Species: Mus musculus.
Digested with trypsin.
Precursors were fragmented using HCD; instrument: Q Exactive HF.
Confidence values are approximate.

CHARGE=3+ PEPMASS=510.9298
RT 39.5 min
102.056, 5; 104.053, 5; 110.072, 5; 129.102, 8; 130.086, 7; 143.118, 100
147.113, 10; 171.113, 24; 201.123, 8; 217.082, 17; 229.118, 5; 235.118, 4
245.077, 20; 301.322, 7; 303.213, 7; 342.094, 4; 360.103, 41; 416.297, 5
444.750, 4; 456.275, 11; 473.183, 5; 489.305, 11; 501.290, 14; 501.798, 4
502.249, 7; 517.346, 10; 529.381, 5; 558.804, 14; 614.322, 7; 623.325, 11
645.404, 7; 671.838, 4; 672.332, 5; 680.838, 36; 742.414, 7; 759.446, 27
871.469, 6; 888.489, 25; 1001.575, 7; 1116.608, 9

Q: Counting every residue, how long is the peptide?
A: Its length is 13 residues.

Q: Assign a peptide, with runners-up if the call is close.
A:
1. AVDEDLENQTLRK: firm

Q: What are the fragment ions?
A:
147.11: y1 +K
303.21: y2 +R
416.30: y3 +L
517.35: y4 +T
645.40: y5 +Q
759.45: y6 +N
888.49: y7 +E
444.75: y7++
1001.58: y8 +L
501.29: y8++
1116.61: y9 +D
558.80: y9++
623.33: y10++ +E
680.84: y11++ +D
171.11: b2 +AV
129.10: y1-H2O
130.09: y1-NH3
742.41: y6-NH3
871.47: y7-NH3
614.32: y10-H2O++
671.84: y11-H2O++
672.33: y11-NH3++
143.12: a2
201.12: internal DL-CO
217.08: internal DE-CO
229.12: internal DL
245.08: internal DE
342.09: internal DED-H2O
360.10: internal DED
102.06: imm. E

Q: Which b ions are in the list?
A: b2.

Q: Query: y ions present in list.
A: y1, y2, y3, y4, y5, y6, y7, y8, y9, y10 and y11.